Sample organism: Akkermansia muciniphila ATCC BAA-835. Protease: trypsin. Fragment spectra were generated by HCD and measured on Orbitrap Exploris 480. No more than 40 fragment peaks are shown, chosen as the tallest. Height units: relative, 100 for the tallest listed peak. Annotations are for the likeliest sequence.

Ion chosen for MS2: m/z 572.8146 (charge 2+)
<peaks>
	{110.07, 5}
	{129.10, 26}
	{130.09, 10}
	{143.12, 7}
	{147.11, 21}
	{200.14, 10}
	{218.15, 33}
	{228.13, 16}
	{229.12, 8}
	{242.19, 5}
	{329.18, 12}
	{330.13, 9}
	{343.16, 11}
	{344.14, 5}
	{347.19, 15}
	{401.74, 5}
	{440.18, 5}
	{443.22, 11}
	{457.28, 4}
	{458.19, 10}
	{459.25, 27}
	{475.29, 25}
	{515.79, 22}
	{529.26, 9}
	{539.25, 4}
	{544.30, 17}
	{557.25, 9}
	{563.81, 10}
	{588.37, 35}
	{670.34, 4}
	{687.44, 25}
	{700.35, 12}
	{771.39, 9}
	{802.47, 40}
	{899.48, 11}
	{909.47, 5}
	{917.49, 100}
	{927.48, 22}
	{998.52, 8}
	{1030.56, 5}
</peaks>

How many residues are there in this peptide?
11 residues long.

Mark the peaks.
129.10  y1-H2O
130.09  y1-NH3
147.11  y1
200.14  a3
218.15  y2
228.13  b3
229.12  internal ID
242.19  internal LK
329.18  y3-H2O
330.13  internal DDV
343.16  b4
344.14  internal IDD
347.19  y3
401.74  y7++
440.18  b5-H2O
443.22  internal IDDV
457.28  y4-H2O
458.19  b5
459.25  y8++
475.29  y4
515.79  y9++
529.26  a6
539.25  b6-H2O
544.30  y10++
557.25  b6
563.81  precursor-H2O++
588.37  y5
670.34  b7
687.44  y6
802.47  y7
899.48  y8-H2O
909.47  b9-H2O
917.49  y8
927.48  b9
998.52  b10

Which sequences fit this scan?
GGIDDVLKEAK (prob. 99%)

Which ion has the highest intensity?
The ion at m/z 917.49 is y8, corresponding to the last 8 residues (DDVLKEAK), charge 1+.

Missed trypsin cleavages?
Missed cleavages: 1; C-terminal to K8.

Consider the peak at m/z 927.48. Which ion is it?
m/z: 927.48 | Ion: b9 | Description: the first 9 residues (GGIDDVLKE), charge 1+